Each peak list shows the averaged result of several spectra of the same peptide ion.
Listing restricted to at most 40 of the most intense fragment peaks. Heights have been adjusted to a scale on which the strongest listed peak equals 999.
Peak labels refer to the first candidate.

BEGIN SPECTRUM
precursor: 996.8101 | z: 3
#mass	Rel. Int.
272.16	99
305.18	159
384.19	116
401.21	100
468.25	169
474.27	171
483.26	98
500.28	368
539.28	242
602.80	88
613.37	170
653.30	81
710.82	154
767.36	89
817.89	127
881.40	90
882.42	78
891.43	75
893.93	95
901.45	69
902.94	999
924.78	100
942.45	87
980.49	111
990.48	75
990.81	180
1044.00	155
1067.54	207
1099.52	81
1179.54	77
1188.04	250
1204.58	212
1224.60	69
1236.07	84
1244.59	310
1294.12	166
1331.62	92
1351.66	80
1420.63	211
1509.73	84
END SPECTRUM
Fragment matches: 1244.59 is y23^2, 1188.04 is y22^2, 539.28 is y5, 1204.58 is y11, 1067.54 is y10, 990.81 is prec-18^3, 468.25 is y4, 1294.12 is y24^2, 305.18 is y3, 1044.00 is y20^2, 384.19 is b3-18, 483.26 is b4-18, 602.80 is y11^2, 1509.73 is y14, 1236.07 is y23-17^2, 1099.52 is y21-17^2, 882.42 is y17-18^2, 1179.54 is y22-17^2, 891.43 is y17^2
Candidate: NTK[Carboxymethyl]VIC[Carbamidomethyl]QGFTGSQGTFHSEQAIAYGTK (confidence 99%)
Molecular formula: C129H198N36O44S
Monoisotopic mass: 2987.4083 Da
Intensity explained: 45%
Bond coverage: 11 of 26
Residues whose order the peaks leave open: N1-K3, C6-Q7, G8-T10, G11-Q13, G14-F16, S18-I22, G25-K27

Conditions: The biological source of the sample is Escherichia coli. Fragmentation by HCD.